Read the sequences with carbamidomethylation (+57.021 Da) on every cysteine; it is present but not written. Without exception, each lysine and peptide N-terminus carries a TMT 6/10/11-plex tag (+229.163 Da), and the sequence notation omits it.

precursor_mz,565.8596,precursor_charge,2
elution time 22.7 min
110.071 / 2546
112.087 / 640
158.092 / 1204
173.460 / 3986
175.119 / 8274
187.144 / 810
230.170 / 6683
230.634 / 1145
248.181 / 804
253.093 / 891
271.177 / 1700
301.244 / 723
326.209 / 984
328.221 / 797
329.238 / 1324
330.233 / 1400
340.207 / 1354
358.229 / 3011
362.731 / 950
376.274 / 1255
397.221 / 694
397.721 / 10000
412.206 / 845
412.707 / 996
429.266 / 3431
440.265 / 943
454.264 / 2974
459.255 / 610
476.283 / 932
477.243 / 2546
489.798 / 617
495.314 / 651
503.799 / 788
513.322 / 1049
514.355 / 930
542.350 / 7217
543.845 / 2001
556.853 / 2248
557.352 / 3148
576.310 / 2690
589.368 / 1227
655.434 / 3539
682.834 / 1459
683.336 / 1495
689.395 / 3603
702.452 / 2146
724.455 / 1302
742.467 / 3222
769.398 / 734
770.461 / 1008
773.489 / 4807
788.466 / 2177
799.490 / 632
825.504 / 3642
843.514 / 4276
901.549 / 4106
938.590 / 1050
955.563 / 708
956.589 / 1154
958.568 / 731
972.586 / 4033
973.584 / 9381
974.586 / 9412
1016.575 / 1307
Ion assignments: [(175.119, "y1"), (542.350, "b3"), (230.170, "intact tag"), (773.489, "y7"), (843.514, "b6"), (825.504, "b6-H2O"), (655.434, "b4"), (429.266, "b2"), (742.467, "b5"), (358.229, "b1"), (556.853, "precursor-H2O++"), (702.452, "y6"), (271.177, "y2-NH3"), (330.233, "a1"), (724.455, "b5-H2O"), (589.368, "y5"), (158.092, "y1-NH3"), (938.590, "b7-H2O"), (476.283, "y4"), (514.355, "a3"), (112.087, "immonium R-NH3"), (459.255, "y4-NH3")]
Proposed peptide: QALLSTIR
Match confidence: secure, 99%
Calculated mass: 1129.7022 Da; Precursor error: +2.2 ppm; Intensity explained: 42%; Cleavages seen: 7 of 7; Protein match: Dynein axonemal heavy chain 17 (DNAH17, Q9UFH2); Residues: 1071-1078; Species: Homo sapiens; Measured neutral mass: 1129.705 Da; Residues the ladder does not order: none

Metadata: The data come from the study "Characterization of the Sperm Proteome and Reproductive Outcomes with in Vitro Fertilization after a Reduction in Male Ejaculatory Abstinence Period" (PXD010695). Biological source: Homo sapiens. Sample details: material: sperm from semen; clinical group: normal. Enzymatic digestion was performed using trypsin. For these measurements the instrument was Orbitrap Fusion and fragmentation was done by HCD.